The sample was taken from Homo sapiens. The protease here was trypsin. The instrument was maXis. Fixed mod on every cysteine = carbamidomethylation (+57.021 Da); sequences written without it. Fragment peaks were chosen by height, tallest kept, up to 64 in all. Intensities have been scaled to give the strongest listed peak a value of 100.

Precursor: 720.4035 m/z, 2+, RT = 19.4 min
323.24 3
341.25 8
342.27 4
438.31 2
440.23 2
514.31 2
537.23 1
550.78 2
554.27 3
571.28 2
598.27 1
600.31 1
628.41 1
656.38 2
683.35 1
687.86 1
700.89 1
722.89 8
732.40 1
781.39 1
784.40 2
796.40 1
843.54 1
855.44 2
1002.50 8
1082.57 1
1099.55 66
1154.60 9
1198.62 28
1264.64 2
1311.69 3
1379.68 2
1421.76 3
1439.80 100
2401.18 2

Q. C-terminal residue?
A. Arginine, written R.

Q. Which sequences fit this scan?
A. KLVPFATELHER [very high, 99%]

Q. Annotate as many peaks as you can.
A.
323.24 b3-H2O
341.25 b3
438.31 b4
683.35 y5
784.40 y6
855.44 y7
1002.50 y8
1099.55 y9
1198.62 y10
1311.69 y11
1439.80 precursor

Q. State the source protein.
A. Apolipoprotein A-IV (APOA4, P06727), residues 79 to 90.

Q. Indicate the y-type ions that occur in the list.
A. y5, y6, y7, y8, y9, y10 and y11.

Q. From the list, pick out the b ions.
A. b3 and b4.